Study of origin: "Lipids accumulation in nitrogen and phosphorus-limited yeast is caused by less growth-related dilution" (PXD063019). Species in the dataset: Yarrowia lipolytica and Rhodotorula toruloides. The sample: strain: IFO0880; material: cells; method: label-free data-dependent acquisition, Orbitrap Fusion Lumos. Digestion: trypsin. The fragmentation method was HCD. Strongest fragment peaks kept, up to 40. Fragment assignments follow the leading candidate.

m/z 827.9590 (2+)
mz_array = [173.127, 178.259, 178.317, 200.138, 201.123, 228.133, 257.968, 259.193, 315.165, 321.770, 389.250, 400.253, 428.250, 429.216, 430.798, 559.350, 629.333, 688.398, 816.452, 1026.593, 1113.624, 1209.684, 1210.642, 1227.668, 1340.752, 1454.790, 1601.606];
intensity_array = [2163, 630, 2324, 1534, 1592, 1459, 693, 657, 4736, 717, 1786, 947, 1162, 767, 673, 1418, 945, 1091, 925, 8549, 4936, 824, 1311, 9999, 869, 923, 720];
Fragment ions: 173.13: a(2) | 200.14: int IN-CO | 201.12: b(2) | 228.13: int IN | 315.17: b(3) | 389.25: y(3) | 400.25: a(4) | 428.25: b(4) | 559.35: y(5) | 688.40: y(6) | 816.45: y(7) | 1026.59: y(9) | 1113.62: y(10) | 1210.64: y(11)-NH3 | 1227.67: y(11) | 1340.75: y(12) | 1454.79: y(13)
Match: SININSPLQEAVTLR
Probability correct: 99%
Elemental formula: C71H123N21O24; Theoretical neutral mass: 1653.9050 Da; Cleavages seen: 9 of 14; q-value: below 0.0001; Precursor neutral mass: 1653.903 Da; Order taken from the database: S1-I2, P7-L8, A11-V12, T13-R15